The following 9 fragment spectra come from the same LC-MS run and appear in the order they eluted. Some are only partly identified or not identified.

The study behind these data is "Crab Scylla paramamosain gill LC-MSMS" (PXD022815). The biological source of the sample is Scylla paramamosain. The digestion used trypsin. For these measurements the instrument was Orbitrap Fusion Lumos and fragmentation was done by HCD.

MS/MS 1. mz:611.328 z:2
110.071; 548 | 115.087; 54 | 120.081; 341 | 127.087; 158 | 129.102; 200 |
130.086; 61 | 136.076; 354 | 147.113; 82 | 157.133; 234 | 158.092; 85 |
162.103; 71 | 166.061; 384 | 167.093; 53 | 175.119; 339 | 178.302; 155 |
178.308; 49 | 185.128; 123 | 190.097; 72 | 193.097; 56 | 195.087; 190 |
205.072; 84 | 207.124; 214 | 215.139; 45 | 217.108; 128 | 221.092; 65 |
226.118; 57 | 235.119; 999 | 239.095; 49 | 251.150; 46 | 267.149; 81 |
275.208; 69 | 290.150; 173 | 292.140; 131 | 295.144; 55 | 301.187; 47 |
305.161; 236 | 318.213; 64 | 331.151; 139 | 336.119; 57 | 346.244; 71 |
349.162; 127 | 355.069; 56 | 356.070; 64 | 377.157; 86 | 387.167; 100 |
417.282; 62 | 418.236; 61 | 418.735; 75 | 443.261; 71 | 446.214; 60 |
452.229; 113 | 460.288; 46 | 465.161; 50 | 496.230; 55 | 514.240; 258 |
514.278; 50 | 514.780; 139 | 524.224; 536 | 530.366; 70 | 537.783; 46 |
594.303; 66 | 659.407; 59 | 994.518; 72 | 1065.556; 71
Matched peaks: nothing assigned
Suggested sequence: not identified

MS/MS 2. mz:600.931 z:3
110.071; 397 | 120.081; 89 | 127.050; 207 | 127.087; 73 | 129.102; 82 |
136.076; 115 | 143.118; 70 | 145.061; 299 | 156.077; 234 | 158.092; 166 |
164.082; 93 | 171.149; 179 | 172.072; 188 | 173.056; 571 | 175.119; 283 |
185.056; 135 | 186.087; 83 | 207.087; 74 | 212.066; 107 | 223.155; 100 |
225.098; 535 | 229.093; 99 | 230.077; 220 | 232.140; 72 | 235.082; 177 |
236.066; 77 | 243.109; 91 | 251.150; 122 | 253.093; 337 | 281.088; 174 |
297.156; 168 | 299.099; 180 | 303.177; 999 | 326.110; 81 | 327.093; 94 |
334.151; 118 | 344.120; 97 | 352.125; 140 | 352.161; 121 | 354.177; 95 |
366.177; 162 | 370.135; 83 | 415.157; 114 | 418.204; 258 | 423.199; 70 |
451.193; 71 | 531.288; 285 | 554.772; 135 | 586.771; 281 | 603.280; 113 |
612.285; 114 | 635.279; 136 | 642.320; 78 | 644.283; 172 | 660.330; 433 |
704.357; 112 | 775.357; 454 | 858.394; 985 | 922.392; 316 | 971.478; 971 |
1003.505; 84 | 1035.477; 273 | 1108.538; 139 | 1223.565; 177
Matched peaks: y3 = 303.18 | y8-CH4SO = 858.39 | y9-CH4SO = 971.48 | b2 = 173.06 | int. N(+0.98)H-CO = 225.10 | y7 = 775.36 | y6 = 660.33 | imm. H = 110.07 | int. N(+0.98)H = 253.09 | y8 = 922.39 | a2 = 145.06 | y5 = 531.29 | y1 = 175.12 | y10^2 = 586.77 | y9 = 1035.48 | y4 = 418.20 | b3 = 230.08 | int. GN = 172.07 | y11-CH4SO = 1223.57 | y11^2 = 644.28 | y1-NH3 = 158.09 | int. N(+0.98)HL = 366.18 | y10-CH4SO = 1108.54 | y11-H2O^2 = 635.28 | y10-CH4SO^2 = 554.77 | int. HL = 251.15 | int. VN(+0.98)H = 352.16 | b5 = 415.16 | y11-CH4SO^2 = 612.29 | b3-H2O = 212.07 | int. HL-CO = 223.16 | int. GGN = 229.09 | b4 = 344.12 | b4-NH3 = 327.09 | int. GNA = 243.11 | int. NA = 186.09 | b4-H2O = 326.11 | y6-H2O = 642.32 | y2 = 232.14 | int. AVN(+0.98)H = 423.20
Suggested sequence: DGGNAVN(+0.98)HLM(+15.99)DELDAGR
Conf.: high
Mods: deamidation on N7 and oxidation on M10
Residues the ladder does not order: D1-G2

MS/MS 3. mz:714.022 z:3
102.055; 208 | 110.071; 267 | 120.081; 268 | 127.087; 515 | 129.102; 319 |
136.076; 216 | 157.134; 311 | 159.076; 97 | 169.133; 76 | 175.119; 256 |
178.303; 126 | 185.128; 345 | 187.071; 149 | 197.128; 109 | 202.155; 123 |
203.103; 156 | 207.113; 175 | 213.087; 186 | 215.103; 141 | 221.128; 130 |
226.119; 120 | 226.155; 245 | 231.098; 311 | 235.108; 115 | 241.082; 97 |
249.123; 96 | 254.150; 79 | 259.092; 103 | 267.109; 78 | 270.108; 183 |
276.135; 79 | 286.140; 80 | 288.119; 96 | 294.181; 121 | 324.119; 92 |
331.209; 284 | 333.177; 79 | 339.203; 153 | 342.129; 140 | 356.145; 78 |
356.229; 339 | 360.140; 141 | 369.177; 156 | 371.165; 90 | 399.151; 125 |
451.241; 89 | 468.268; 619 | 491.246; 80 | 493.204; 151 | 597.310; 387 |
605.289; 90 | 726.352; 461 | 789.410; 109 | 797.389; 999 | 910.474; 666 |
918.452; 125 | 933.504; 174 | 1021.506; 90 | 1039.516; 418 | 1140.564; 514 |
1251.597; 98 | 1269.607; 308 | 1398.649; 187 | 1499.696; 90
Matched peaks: y7 = 797.39 | y8 = 910.47 | y4 = 468.27 | y10 = 1140.56 | y6 = 726.35 | y9 = 1039.52 | y5 = 597.31 | b2 = 185.13 | b3 = 356.23 | a2 = 157.13 | int. TE = 231.10 | y11 = 1269.61 | y3 = 331.21 | imm. H = 110.07 | y1 = 175.12 | imm. E = 102.06 | y12 = 1398.65 | int. TE-H2O = 213.09 | int. DAT-H2O = 270.11 | int. TE-CO = 203.10 | b3-NH3 = 339.20 | int. DA = 187.07 | int. VD = 215.10 | int. TEE = 360.14 | int. TEE-H2O = 342.13 | int. EE = 259.09 | y11-H2O = 1251.60 | int. EE-H2O = 241.08 | int. DA-CO = 159.08 | int. DAT = 288.12 | y13 = 1499.70 | y9-H2O = 1021.51 | y4-NH3 = 451.24 | int. VDA = 286.14 | int. EH = 267.11
Suggested sequence: LAK(+43.01)VDATEETELAEEHGVR
Conf.: fairly high
Mods: carbamylation on K3
Residues the ladder does not order: L1-A2, V4-A6, G17-V18

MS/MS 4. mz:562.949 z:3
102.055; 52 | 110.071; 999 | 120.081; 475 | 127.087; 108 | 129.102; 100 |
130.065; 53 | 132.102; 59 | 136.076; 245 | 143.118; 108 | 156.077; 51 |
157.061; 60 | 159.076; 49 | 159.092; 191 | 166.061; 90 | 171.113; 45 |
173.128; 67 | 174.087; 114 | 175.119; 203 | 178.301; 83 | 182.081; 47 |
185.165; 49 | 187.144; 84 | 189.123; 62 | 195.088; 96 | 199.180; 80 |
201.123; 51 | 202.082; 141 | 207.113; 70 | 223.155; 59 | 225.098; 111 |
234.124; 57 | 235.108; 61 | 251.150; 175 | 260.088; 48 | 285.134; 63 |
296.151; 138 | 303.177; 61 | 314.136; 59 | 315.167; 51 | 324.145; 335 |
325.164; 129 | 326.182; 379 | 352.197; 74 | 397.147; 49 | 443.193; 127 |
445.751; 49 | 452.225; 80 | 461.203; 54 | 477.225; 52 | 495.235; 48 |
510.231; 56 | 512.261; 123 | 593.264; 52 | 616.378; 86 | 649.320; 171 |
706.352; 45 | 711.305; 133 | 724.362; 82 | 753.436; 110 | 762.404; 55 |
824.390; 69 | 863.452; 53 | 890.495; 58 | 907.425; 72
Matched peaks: imm. H = 110.07 | y3 = 326.18 | imm. W = 159.09 | y5 = 649.32 | b2 = 202.08 | b7 = 711.31 | y5^2 = 325.16 | y4 = 512.26 | a2 = 174.09 | b4 = 452.23 | int. TIH = 352.20 | b9-H2O = 907.43 | b8 = 824.39 | y2 = 189.12 | y1 = 132.10 | y6 = 762.40 | int. HWH = 461.20 | y7 = 863.45 | b3 = 315.17 | int. HSDG = 397.15 | int. SDG = 260.09 | y2-H2O = 171.11
Suggested sequence: NSLHSDGLTIHWHGL
Conf.: high
Mods: none
Residues the ladder does not order: N1-S2, S5-G7

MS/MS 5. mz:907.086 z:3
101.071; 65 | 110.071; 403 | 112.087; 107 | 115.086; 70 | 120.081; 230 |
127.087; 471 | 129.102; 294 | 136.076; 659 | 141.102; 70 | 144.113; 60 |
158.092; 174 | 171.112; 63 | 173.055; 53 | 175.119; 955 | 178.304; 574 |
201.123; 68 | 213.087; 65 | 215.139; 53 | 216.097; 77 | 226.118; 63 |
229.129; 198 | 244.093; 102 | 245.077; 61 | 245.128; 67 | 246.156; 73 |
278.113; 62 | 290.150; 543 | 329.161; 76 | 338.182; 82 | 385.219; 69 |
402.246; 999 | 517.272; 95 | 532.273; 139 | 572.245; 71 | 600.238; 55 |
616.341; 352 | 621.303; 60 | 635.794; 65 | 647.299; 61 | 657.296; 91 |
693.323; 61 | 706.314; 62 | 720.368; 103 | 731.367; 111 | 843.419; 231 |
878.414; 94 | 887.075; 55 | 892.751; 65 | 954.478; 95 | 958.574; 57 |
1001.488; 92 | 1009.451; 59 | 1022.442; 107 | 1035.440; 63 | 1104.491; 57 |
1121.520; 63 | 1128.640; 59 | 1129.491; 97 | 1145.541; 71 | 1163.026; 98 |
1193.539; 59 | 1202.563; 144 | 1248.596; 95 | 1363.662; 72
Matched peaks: y1 = 175.12 | imm. Y = 136.08 | y2 = 290.15 | a1 = 129.10 | imm. F = 120.08 | y1-NH3 = 158.09 | y8 = 1022.44 | imm. R-NH3 = 112.09 | y11-H2O = 1363.66 | b6 = 706.31
Suggested sequence: (+43.01)-LAGEEYLGFNNSVFLSEREC(+57.02)ADR
Conf.: very low

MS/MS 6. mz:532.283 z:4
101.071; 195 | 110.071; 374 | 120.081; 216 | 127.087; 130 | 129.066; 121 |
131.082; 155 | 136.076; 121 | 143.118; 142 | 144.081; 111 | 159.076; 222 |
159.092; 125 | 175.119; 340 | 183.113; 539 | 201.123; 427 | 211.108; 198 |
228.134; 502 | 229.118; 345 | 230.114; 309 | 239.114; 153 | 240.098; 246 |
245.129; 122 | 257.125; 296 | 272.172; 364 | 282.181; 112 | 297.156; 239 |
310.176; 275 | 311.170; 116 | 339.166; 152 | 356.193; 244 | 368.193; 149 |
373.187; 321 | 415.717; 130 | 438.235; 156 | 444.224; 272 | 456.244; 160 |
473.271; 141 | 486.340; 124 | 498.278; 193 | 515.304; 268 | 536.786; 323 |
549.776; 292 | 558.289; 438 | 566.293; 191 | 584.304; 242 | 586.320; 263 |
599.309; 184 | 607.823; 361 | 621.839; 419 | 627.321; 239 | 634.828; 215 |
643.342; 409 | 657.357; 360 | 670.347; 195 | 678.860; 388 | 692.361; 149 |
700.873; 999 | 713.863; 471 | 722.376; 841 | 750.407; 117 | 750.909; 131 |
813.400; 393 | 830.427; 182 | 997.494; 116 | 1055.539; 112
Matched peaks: y12^2 = 722.38 | int. VQ = 228.13 | y12-NH3^2 = 713.86 | y8^2 = 558.29 | a2 = 201.12 | y10^2 = 643.34 | y6-NH3 = 813.40 | y11^2 = 678.86 | y2 = 272.17 | y9^2 = 607.82 | b2 = 229.12 | y1 = 175.12 | int. SAA = 230.11 | int. QQ = 257.13 | y8-NH3^2 = 549.78 | b3-H2O = 310.18 | y4 = 515.30 | int. VQQ = 356.19 | b5 = 584.30 | y5-NH3 = 627.32 | int. SA = 159.08 | y10-NH3^2 = 634.83 | b2-H2O = 211.11 | y11-NH3^2 = 670.35 | imm. Q = 101.07 | y4-NH3 = 498.28 | b5-H2O = 566.29 | y9-NH3^2 = 599.31 | y6 = 830.43 | b4 = 456.24 | b4-H2O = 438.24 | int. SA-CO = 131.08 | y6^2 = 415.72 | imm. W = 159.09
Suggested sequence: EVVQQVSAAVNK(+43.01)WESRPR
Conf.: medium

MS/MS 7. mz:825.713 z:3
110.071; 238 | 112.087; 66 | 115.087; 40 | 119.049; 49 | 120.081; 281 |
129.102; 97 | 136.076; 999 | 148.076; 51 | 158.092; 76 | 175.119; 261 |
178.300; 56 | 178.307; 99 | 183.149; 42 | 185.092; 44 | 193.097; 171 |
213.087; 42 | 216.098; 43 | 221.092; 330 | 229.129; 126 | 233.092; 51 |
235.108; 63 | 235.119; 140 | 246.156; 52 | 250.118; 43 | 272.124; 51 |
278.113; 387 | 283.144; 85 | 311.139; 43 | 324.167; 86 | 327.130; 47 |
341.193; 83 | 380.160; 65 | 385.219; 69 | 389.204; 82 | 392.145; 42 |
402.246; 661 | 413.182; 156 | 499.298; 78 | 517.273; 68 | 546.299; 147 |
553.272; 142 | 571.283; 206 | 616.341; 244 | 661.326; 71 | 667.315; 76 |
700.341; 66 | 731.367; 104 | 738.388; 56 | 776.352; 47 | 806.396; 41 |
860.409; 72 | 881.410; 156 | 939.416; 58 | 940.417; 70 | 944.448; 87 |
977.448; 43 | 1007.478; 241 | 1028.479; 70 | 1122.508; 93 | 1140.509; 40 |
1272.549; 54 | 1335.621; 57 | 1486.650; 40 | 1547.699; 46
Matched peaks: imm. Y = 136.08 | y4 = 402.25 | b3 = 278.11 | b2 = 221.09 | imm. F = 120.08 | y1 = 175.12 | y6 = 616.34 | y9 = 1007.48 | a2 = 193.10 | int. PSRPD = 553.27 | y2-NH3 = 229.13 | y7 = 731.37 | y10 = 1122.51 | y17^2 = 944.45 | int. YF-CO = 283.14 | int. PSR = 341.19 | y1-NH3 = 158.09 | int. PSRPDN = 667.32 | y8 = 860.41 | y4-NH3 = 385.22 | y5 = 517.27 | imm. R-NH3 = 112.09 | y12 = 1335.62 | y2 = 246.16 | int. VDG = 272.12 | int. PDN = 327.13 | y14 = 1547.70 | int. PS = 185.09 | int. YF = 311.14 | a3 = 250.12 | int. PD = 213.09 | int. N(+0.98)FE = 392.15 | b10 = 1140.51
Suggested sequence: YGGYFPSRPDNVN(+0.98)FEDVDGVAR
Conf.: fairly high
Close rivals: YGGYFPSRPDN(+0.98)VNFEDVDGVAR - very low
Mods: deamidation on N13
Residues the ladder does not order: Y1-G2, Y4-F5, P6-R8, P9-D10, N11-V12, G19-V20

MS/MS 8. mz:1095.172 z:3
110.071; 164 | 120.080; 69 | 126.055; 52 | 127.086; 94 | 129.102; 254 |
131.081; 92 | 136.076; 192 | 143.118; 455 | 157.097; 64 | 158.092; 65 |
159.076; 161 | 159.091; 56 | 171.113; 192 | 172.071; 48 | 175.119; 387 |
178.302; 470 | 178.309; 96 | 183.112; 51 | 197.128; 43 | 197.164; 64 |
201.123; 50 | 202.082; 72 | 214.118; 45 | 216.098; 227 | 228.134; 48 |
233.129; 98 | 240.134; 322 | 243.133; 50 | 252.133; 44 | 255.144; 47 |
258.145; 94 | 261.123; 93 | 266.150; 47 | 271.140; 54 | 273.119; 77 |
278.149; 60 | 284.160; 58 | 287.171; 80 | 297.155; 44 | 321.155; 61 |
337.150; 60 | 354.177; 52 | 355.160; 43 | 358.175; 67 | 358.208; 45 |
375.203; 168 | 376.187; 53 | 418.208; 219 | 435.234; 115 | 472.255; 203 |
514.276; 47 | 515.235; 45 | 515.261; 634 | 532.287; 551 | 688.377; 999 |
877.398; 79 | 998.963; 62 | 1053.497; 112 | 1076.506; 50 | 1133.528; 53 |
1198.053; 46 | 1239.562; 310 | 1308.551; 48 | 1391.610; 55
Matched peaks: y6 = 688.38 | y4-NH3 = 515.26 | y4 = 532.29 | a2 = 143.12 | y1 = 175.12 | b3-H2O = 240.13 | y11 = 1239.56 | int. GV-CO = 129.10 | int. SAG = 216.10 | y3-NH3 = 418.21 | imm. Y = 136.08 | b2 = 171.11 | int. SA = 159.08 | y3 = 435.23 | y9 = 1053.50 | int. PY-CO = 233.13 | b3 = 258.15 | int. PY = 261.12 | int. SA-CO = 131.08 | y15^2 = 877.40 | int. NS = 202.08 | int. PPY = 358.18 | y1-NH3 = 158.09 | int. GV = 157.10 | y2-NH3 = 321.16 | imm. W = 159.09 | int. GVN = 271.14 | y20^2 = 1133.53 | int. IS-H2O = 183.11 | y19^2 = 1076.51 | int. LE = 243.13 | int. IS = 201.12 | int. NG = 172.07 | int. AGV = 228.13 | y4-H2O = 514.28 | y21^2 = 1198.05 | int. GRWD = 515.24 | int. VN = 214.12 | int. VP = 197.13
Suggested sequence: GISAGVNSSDENGVLEGRWDGEYSDGVPPYR via the M+1 peak
Conf.: fairly high
Mods: none
Residues the ladder does not order: G1-I2, A4-D10, G13-E16, G17-D20, G21-E22, Y23-D25, G26-V27, P29-Y30

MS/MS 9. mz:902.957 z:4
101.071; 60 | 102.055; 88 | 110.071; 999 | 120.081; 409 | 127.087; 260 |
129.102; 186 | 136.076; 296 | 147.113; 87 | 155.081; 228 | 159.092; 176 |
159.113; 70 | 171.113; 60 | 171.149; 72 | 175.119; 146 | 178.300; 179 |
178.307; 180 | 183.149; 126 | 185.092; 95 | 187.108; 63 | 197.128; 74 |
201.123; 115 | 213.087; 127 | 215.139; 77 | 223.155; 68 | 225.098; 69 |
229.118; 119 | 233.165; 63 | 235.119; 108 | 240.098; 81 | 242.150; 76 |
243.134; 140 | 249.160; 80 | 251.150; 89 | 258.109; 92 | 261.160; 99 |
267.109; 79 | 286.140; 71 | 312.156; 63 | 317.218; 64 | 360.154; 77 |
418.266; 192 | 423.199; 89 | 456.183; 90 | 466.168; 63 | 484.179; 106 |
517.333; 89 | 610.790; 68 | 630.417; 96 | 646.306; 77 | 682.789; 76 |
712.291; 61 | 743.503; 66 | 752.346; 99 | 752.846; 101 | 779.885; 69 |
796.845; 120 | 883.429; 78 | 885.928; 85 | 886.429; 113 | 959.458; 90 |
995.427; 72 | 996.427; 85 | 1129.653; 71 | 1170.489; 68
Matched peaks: imm. H = 110.07 | imm. F = 120.08 | a2 = 127.09 | b2 = 155.08 | y4 = 418.27 | y1-H2O = 129.10 | y4-NH3^2 = 201.12 | b17^2 iso1 = 886.43 | y6 = 630.42 | b18^2 = 959.46 | y5 = 517.33 | imm. E = 102.06 | y1 = 147.11 | b17^2 = 885.93 | int. PDF = 360.15 | y10 = 1129.65 | y3^2 = 159.11 | b15^2 = 779.89 | y7 = 743.50 | y3 = 317.22 | imm. Q = 101.07
Suggested sequence: GPIPTEHFSAIHAEAPDFVEM(+15.99)SVEQEILVTGIK via the M+1 peak
Conf.: fairly high
Mods: oxidation on M21
Residues the ladder does not order: G1-P2, I3-A15, P16-D17, V19-V23, E24-E26, G31-I32